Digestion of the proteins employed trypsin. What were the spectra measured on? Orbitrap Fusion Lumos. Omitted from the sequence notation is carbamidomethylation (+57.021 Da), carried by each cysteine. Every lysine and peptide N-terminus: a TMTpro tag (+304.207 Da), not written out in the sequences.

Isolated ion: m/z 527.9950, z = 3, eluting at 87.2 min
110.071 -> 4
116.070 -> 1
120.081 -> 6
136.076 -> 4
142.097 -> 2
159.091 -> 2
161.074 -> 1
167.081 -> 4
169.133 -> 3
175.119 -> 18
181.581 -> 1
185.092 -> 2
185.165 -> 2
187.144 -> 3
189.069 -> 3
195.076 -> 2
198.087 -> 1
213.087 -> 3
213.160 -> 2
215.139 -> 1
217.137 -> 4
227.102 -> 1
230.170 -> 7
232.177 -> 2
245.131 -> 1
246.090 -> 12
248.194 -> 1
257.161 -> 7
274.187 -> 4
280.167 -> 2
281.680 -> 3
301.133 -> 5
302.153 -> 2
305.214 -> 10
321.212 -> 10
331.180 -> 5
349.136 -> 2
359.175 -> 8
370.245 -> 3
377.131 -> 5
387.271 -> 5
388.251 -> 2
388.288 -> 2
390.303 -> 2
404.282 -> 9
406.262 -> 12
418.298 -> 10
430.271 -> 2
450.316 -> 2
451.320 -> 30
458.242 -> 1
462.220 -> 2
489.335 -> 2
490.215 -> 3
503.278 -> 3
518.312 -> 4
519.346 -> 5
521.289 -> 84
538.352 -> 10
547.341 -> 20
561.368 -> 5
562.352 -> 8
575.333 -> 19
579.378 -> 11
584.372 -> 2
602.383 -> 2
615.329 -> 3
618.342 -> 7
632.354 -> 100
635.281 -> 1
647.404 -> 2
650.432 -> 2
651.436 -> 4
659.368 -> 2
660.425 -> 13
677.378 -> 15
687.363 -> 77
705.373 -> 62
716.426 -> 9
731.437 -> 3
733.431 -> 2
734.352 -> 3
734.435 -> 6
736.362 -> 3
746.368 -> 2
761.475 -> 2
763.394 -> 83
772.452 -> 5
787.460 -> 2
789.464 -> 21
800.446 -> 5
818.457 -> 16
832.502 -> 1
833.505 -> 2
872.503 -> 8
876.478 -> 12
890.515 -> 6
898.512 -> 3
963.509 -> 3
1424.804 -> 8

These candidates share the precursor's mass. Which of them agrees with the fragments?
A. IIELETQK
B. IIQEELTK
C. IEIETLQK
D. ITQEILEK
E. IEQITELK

C, sequence IEIETLQK.

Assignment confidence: secure, 99%
Annotated peaks:
  281.680 y2-NH3++
  305.214 tag ion
  388.251 y4-H2O++
  390.303 a1
  418.298 b1
  451.320 y1
  519.346 a2
  547.341 b2
  561.368 y2-H2O
  562.352 y2-NH3
  579.378 y2
  660.425 b3
  761.475 a4
  789.464 b4
  872.503 b5-H2O
  890.515 b5
Probable co-eluting peptide: TLQSVVLSK/3 at m/z 528.34, with y2 538.352, b3 647.404, y3 651.436, b4 734.435, b5 833.505